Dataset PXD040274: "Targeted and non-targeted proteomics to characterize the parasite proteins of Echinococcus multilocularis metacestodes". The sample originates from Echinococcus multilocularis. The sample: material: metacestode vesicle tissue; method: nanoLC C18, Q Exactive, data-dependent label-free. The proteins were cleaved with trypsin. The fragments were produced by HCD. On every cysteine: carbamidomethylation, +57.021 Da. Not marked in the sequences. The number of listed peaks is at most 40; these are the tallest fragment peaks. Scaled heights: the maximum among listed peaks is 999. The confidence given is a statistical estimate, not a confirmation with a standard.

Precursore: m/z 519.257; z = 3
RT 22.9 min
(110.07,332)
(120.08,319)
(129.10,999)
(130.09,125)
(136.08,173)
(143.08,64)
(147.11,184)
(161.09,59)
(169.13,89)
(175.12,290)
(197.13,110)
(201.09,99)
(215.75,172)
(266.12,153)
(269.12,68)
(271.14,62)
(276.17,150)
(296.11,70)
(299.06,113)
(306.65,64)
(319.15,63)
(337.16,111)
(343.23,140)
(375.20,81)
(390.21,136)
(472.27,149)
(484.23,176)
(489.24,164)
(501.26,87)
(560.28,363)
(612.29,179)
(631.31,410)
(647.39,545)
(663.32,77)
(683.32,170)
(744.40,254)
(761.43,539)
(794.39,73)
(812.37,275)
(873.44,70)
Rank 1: HQAFQAELAANAER (0.99)
PTMs: none | Matched intensity: 47% | Backbone bonds with an ion: 11 of 13 | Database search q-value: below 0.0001 | Protein match: Spectrin alpha actinin (EmuJ_000151600, A0A087VZH0) | Observed mass: 1554.749 Da | Residues whose order the peaks leave open: H1-Q2, A12-E13
Fragment assignments:
m/z 175.12: y1
m/z 375.20: y3
m/z 489.24: y4
m/z 560.28: y5
m/z 631.31: y6
m/z 744.40: y7
m/z 873.44: y8
m/z 266.12: b2
m/z 337.16: b3
m/z 484.23: b4
m/z 612.29: b5
m/z 306.65: b5^2
m/z 683.32: b6
m/z 812.37: b7
m/z 319.15: b3-H2O
m/z 143.08: AA internal
m/z 201.09: AE internal
m/z 110.07: imm. H
m/z 120.08: imm. F